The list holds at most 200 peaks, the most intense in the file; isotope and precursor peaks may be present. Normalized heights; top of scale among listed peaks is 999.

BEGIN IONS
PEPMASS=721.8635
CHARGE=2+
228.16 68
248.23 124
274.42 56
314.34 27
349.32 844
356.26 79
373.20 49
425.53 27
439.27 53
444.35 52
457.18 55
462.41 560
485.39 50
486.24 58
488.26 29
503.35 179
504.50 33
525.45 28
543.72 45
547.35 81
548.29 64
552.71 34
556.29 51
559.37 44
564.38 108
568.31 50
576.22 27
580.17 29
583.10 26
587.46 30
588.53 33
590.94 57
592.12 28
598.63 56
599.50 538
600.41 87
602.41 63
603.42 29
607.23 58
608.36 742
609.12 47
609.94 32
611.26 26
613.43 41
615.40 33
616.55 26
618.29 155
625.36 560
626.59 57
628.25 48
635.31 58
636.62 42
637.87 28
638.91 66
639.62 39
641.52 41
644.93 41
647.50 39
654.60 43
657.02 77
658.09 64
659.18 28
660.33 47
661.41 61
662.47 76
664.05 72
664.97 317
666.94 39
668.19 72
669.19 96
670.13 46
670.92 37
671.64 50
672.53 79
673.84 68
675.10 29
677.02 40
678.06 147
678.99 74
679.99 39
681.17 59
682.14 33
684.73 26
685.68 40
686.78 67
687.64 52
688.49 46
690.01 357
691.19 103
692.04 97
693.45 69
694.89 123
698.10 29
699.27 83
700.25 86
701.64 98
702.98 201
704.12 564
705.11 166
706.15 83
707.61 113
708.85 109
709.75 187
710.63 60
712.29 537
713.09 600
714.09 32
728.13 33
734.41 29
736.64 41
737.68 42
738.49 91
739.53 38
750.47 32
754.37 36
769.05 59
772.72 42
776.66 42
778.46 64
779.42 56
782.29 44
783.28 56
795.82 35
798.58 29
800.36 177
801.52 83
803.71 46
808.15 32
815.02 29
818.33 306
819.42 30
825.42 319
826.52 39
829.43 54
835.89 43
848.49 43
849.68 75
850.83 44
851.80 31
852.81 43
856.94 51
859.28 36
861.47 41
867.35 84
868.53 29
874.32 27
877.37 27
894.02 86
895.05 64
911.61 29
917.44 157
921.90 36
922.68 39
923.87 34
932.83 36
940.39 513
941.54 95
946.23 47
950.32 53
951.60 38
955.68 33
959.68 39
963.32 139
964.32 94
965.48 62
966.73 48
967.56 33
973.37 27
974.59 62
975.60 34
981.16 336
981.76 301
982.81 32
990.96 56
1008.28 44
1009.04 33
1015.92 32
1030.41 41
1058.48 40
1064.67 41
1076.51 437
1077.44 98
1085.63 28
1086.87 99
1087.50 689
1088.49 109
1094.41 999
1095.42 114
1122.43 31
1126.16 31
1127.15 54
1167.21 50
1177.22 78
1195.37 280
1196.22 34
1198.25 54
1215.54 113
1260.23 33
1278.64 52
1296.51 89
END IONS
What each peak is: y2 +TK 248.23; y3 +T 349.32; y4 +I 462.41; y5 +Y 625.36; y6 +L 738.49; y7 +S 825.42; y8 +D 940.39; y9 +M[+15.9949] 1087.50; y10 +Q 1215.54; y10(2+) 608.36; y11(2+) +L 664.97; b3 +GGL 228.16; b4 +Q 356.26; b5 +M[+15.9949] 503.35; b6 +D 618.29; b8 +SL 818.33; b9 +Y 981.16; b10 +I 1094.41; b11 +T 1195.37; b12 +T 1296.51; b5-17 486.24; b8-18 800.36; b9-18 963.32; b10-18 1076.51; precursor-18(2+) 713.09; b5 iso1 504.50; y6 iso1 739.53; b8-18 iso1 801.52; b8 iso1 819.42; y7 iso1 826.52; y8 iso1 941.54; b9-18 iso1 964.32; y9 iso1 1088.49; b10 iso1 1095.42; b11 iso1 1196.22
Candidates, best first:
#1 GGLQM[+15.9949]DSLYITTK - 0.99
Modifications: oxidation on M5 | Elemental formula: C62H103N15O22S | Precursor mass error: +0.1 ppm | Bonds covered: 11 of 12

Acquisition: Species listed for the study: Bathymodiolus thermophilus and Bathymodiolus azoricus. Sample conditions: material: gill tissue. The protease here was trypsin. Low-resolution MS/MS; allow 0.5 m/z on fragment masses.